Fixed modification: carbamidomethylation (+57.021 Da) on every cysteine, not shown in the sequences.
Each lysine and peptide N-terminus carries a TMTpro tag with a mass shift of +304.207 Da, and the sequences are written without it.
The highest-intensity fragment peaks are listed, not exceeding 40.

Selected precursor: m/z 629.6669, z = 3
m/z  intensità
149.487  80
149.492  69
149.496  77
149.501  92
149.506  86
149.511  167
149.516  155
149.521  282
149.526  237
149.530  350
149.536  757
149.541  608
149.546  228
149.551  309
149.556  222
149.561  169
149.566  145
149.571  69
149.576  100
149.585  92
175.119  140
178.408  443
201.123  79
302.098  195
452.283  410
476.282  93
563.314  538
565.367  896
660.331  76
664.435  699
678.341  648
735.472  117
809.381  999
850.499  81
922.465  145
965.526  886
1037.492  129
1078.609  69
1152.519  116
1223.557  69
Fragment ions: 175.119: y_1 +R, 476.282: y_4 +SLT, 563.314: y_5 +S, 678.341: y_6 +D, 809.381: y_7 +M, 922.465: y_8 +I, 1037.492: y_9 +D, 1152.519: y_10 +D, 1223.557: y_11 +A, 452.283: b_1 +F, 565.367: b_2 +L, 664.435: b_3 +V, 735.472: b_4 +A, 850.499: b_5 +D, 965.526: b_6 +D, 1078.609: b_7 +I, 660.331: y_6-H2O, 201.123: int(SL), 302.098: int(ADD)
Best hit: FLVADDIMDSSLTR - 99%
Calculated monoisotopic mass: 1885.9780 Da
Precursor mass error: +0.5 ppm
Source protein: Farnesyl pyrophosphate synthase (FDPS, P14324)
Location: 165-178
Cleavage: one end was not made by the enzyme

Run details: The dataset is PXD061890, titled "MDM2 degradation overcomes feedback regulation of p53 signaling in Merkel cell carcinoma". Organism(s): Homo sapiens. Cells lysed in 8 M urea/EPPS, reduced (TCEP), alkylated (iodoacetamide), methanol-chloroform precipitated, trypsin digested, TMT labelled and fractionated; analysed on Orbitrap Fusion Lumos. Cleaved with trypsin. Peptides were fragmented with HCD and the spectra were recorded on Orbitrap Fusion Lumos.